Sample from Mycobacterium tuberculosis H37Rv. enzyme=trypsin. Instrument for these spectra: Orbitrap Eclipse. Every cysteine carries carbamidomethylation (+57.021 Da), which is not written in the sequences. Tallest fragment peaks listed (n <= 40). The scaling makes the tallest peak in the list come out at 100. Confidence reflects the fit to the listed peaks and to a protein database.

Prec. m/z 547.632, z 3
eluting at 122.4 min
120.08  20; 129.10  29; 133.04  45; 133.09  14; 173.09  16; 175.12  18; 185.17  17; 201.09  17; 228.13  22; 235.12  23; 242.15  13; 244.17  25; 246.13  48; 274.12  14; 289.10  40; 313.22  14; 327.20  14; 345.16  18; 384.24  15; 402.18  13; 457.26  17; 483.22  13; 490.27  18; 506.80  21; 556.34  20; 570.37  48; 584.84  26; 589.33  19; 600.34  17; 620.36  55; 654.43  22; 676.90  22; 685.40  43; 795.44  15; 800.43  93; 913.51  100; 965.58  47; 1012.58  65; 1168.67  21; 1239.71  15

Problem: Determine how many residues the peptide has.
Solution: Residues: 16.

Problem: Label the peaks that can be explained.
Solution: 913.51 y8+, 800.43 y7+, 1012.58 y9+, 620.36 y12++, 570.37 y5+, 246.13 internal CL-CO, 133.04 imm C(cam), 685.40 y6+, 289.10 b3+, 129.10 y1-H2O+, 584.84 y11++, 244.17 y2+, 228.13 internal AGV, 676.90 y13++, 1168.67 y11+, 506.80 y9++, 345.16 internal ACL, 457.26 y8++, 1239.71 y12+, 327.20 internal AGVV, 274.12 internal CL, 402.18 b4+, 242.15 internal LAG

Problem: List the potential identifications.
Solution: GACLAGVVIDDGLRPK (prob. 0.99)

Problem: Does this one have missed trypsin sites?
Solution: There are none.

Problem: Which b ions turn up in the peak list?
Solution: b3 and b4.

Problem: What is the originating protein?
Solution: Probable biotin sulfoxide reductase BisC (BDS reductase) (BSO reductase) (bisC, O06817), residues 680 to 695.

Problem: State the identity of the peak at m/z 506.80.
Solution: mz=506.80; ion=y9++; description=the last 9 residues (VIDDGLRPK), charge 2+